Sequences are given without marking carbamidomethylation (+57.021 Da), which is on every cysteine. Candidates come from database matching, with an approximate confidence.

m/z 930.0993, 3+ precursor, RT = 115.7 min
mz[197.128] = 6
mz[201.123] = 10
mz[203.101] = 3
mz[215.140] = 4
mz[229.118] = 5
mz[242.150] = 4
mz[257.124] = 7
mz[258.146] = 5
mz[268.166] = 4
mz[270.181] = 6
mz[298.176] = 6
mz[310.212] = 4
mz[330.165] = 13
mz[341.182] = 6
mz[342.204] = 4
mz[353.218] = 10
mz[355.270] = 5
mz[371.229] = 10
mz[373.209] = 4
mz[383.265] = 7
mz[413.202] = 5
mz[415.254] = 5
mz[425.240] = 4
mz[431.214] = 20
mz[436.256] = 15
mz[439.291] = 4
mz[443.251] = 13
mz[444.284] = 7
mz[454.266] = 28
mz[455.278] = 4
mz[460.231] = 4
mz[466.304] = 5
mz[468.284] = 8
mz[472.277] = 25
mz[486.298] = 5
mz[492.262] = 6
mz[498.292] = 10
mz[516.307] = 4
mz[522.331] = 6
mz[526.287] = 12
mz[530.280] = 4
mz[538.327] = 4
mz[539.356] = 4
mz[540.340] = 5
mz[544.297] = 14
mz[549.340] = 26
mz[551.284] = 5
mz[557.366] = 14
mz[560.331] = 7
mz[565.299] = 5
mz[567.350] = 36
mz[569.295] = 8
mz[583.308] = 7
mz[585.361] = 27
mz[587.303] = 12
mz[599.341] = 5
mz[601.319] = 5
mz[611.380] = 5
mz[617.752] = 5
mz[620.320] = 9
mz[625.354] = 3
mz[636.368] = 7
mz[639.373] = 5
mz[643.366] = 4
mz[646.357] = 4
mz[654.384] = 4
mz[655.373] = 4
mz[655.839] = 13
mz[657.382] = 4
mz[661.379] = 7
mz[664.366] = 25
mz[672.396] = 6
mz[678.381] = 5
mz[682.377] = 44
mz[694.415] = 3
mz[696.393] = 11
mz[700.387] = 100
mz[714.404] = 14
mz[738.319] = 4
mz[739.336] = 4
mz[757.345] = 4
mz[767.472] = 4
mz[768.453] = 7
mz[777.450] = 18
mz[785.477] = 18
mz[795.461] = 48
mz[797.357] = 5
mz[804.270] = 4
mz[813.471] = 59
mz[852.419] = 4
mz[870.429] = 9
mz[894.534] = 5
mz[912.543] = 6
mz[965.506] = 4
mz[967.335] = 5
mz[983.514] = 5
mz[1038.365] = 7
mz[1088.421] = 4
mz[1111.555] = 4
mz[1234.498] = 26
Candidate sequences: {"TVGGGQGAEILQQAMLPVAYDNHCMQ": "90%"}
Elemental formula: C117H186N34O39S3
Precursor mass error: -0.6 ppm
Bond coverage: 10 of 25
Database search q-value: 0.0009
Source protein: Peptidase S1 domain-containing protein (NEMVEDRAFT_v1g26281, A7S377)
Protein positions: 113-138
Protein's organism: Nematostella vectensis
Precursor neutral mass: 2787.276 Da
Cleavage: one end was not made by the enzyme
Order not shown by the fragments: T1-V2, G4-E9, Q13-L16, P17-V18, D21-Q26
Ions assigned: 201.123 b_2, 258.146 b_3, 617.752 y_10²⁺, 739.336 b_9-H2O, 757.345 b_9, 804.270 y_6, 852.419 b_10-H2O, 870.429 b_10, 965.506 b_11-H2O, 967.335 y_7, 983.514 b_11, 1038.365 y_8, 1111.555 b_12, 1234.498 y_10

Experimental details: Biological source: Nematostella vectensis. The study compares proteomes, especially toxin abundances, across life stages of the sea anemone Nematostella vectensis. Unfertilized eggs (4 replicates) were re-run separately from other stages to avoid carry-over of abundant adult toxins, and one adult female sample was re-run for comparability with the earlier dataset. The proteins were cleaved with trypsin. Instrument: Q Exactive; fragmentation: HCD.